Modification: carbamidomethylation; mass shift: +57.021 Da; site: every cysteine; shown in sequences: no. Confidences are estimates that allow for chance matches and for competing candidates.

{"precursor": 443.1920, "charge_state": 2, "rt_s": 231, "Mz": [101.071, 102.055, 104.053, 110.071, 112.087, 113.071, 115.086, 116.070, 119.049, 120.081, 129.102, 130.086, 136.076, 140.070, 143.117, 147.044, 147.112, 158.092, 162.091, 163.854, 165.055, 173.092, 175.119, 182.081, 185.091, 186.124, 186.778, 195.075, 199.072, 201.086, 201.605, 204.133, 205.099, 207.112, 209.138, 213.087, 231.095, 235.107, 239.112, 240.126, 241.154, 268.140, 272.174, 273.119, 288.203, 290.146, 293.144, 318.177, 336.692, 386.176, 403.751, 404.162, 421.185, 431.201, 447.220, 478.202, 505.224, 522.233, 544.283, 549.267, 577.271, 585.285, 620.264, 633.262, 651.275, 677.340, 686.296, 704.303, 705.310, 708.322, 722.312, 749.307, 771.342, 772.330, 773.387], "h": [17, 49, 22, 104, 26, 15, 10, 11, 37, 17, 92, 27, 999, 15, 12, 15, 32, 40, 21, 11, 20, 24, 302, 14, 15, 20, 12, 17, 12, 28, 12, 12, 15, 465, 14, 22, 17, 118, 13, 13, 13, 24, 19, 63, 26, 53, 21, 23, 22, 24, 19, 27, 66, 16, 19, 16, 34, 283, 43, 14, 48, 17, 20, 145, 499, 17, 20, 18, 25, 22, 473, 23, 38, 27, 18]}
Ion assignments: 175.119 [y1 +R]; 290.146 [y2 +D]; 421.185 [y3 +M]; 522.233 [y4 +T]; 651.275 [y5 +E]; 722.312 [y6 +A]; 235.107 [b2 +YA]; 158.092 [y1-NH3]; 273.119 [y2-NH3]; 404.162 [y3-NH3]; 633.262 [y5-H2O]; 704.303 [y6-H2O]; 207.112 [a2]; 173.092 [internal AE-CO]; 201.086 [internal AE]; 213.087 [internal ET-H2O]; 231.095 [internal ET]; 102.055 [immonium E]; 104.053 [immonium M]; 112.087 [immonium R-NH3]; 136.076 [immonium Y]
Putative peptide: YAETMDR (99%)
Modified residues: none
Formula: C36H56N10O14S
Precursor error: -0.4 ppm
Share of listed intensity explained: 75%
Bond coverage: 6 of 6
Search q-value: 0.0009
Neutral mass: 884.369 Da
Order not fixed by the main ion series: none

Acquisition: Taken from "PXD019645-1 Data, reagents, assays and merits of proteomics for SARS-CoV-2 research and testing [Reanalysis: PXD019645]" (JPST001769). Protease: trypsin. Tandem mass spectra were obtained on Orbitrap Fusion Lumos.